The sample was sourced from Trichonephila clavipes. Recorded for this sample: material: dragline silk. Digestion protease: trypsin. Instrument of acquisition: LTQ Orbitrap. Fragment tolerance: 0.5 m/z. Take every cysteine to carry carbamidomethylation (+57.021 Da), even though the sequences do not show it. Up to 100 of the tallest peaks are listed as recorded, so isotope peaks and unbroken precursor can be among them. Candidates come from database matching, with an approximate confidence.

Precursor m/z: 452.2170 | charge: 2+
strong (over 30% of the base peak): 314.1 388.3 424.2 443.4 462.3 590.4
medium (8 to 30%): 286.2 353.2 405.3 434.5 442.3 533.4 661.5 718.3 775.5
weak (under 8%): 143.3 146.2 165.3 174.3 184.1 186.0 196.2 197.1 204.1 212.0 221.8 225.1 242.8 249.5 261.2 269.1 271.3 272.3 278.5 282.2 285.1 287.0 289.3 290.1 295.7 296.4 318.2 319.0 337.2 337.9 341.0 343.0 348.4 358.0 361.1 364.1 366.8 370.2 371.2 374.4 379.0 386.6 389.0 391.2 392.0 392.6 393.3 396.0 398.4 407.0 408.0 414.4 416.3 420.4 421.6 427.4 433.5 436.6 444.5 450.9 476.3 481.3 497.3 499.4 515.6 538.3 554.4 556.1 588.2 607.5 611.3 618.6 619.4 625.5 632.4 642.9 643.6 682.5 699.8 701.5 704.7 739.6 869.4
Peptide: GAGGAGAGGSGGK, very strong
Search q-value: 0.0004; Order taken from the database: G1-A2, G9-S10, G11-K13
Fragment ions: 261.2 y3 | 405.3 y5 | 462.3 y6 | 533.4 y7 | 590.4 y8 | 661.5 y9 | 718.3 y10 | 775.5 y11 | 388.3 y11++ | 314.1 b5 | 371.2 b6 | 442.3 b7 | 499.4 b8 | 353.2 b6-H2O | 481.3 b8-H2O | 286.2 a5 | 443.4 parent-H2O++